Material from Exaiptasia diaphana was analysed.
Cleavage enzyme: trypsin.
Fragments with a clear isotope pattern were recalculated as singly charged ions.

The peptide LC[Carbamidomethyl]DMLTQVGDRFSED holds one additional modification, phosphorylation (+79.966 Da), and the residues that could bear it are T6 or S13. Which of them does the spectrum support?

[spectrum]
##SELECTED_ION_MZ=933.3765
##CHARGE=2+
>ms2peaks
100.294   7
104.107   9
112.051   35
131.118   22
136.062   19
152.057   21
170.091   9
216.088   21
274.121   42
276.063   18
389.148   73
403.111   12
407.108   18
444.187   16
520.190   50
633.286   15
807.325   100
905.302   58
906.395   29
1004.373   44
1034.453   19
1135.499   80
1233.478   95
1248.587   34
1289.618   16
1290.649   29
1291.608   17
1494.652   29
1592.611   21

The ion evidence from y7 at 905.302 and y8 at 1004.373 matches a modified S13 and not a modification on T6. The position is S13, as in LC[Carbamidomethyl]DMLTQVGDRFS[Phospho]ED.

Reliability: firm
Assigned peaks: b2 at 274.12, int(C[Carbamidomethyl]D) at 276.06, b3 at 389.15, int(C[Carbamidomethyl]DM) at 407.11, b4 at 520.19, y7-H3PO4 at 807.33, y7 at 905.30, y8-H3PO4 at 906.40, y8 at 1004.37, y9-H3PO4 at 1034.45, y10-H3PO4 at 1135.50, y10 at 1233.48, y11-H3PO4 at 1248.59, y13-H3PO4 at 1494.65, y13 at 1592.61